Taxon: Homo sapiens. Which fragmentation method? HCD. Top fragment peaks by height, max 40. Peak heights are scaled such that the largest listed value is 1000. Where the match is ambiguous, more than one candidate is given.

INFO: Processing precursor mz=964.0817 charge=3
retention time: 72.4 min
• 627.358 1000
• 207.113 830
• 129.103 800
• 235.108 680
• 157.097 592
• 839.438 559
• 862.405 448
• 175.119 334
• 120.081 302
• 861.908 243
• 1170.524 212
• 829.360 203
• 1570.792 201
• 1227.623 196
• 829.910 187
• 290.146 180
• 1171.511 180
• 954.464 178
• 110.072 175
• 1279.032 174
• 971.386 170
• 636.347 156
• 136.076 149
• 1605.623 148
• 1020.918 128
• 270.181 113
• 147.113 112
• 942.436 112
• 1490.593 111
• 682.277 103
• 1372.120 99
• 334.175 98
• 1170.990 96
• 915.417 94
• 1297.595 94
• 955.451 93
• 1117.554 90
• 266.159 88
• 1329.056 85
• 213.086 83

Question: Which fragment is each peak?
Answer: 175.12 (y1 +R), 290.15 (y2 +D), 682.28 (y5 +NYD), 829.36 (y6 +F), 942.44 (y7 +L), 1170.52 (y9 +PM), 1490.59 (y11 +C[Carbamidomethyl]C[Carbamidomethyl]), 1605.62 (y12 +D), 971.39 (y16^2), 1020.92 (y17^2 +V), 1170.99 (y20^2 +NSV), 1279.03 (y22^2 +SE), 235.11 (b2 +SF), 334.18 (b3 +V), 207.11 (a2), 270.18 (internal VVA), 110.07 (immonium H), 120.08 (immonium F), 136.08 (immonium Y)

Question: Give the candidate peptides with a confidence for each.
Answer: {"SFVSENSVVAAGHDC[Carbamidomethyl]C[Carbamidomethyl]PMLFNYDDR": "99%"}